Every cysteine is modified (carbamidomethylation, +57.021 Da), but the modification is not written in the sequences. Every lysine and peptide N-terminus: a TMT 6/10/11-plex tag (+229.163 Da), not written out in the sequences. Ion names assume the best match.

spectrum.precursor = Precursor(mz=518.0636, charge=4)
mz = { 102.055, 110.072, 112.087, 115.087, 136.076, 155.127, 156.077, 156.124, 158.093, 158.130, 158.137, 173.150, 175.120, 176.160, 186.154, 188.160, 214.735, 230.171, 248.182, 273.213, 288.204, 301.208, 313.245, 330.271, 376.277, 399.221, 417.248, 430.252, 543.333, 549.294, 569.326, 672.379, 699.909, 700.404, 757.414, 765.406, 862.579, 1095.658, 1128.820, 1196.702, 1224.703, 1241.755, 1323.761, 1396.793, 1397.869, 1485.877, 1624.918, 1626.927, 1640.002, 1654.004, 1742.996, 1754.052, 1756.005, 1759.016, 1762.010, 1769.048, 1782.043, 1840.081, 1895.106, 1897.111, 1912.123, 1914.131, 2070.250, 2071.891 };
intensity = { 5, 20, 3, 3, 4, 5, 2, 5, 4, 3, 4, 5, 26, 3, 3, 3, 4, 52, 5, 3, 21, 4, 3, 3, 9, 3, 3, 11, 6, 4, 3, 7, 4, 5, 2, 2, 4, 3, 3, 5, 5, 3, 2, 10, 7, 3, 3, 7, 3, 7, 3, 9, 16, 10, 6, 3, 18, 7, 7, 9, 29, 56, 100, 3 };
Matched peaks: 175.120 y1+ +R | 288.204 y2+ +L | 417.248 y3+ +E | 1397.869 y7+ | 1640.002 y9+ +IE | 1769.048 y10+ +E | 301.208 b1+ +A | 430.252 b2+ +E | 543.333 b3+ +I | 672.379 b4+ +E | 1782.043 b9+ | 158.093 y1-NH3+ | 273.213 a1+ | 1754.052 a9+ | 102.055 E immonium | 110.072 H immonium | 112.087 R-NH3 immonium | 230.171 whole tag
Rank 1: AEIEHKKEELR (confidence 0.99)
Modifications: only the fixed ones
Monoisotopic mass: 2068.2249 Da
Backbone bonds with an ion: 7 of 10
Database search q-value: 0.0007
Source protein: Conserved oligomeric Golgi complex subunit 1 (COG1, Q8WTW3)
Location: 39-49
Organism: Homo sapiens
Observed mass: 2068.225 Da

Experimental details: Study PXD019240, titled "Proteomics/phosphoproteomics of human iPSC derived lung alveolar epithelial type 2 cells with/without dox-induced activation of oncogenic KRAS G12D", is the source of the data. The sample was prepared from Homo sapiens. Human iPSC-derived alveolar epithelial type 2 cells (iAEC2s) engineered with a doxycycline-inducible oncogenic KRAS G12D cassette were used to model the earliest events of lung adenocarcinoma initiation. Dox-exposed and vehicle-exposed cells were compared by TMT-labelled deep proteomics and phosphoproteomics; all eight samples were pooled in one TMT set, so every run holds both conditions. Conditions of this sample: strain: iPSC line with NKX2-1 GFP and SFTPC tdTomato reporters; material: iPSC-derived alveolar epithelial type 2 cells; genotype: doxycycline-inducible KRAS G12D in AAVS1; extract: whole proteome; tmt mix: doxycycline vs vehicle. Protease used: trypsin. MS instrument: Q Exactive HF-X. Fragments with a clear isotope pattern were recalculated as singly charged ions.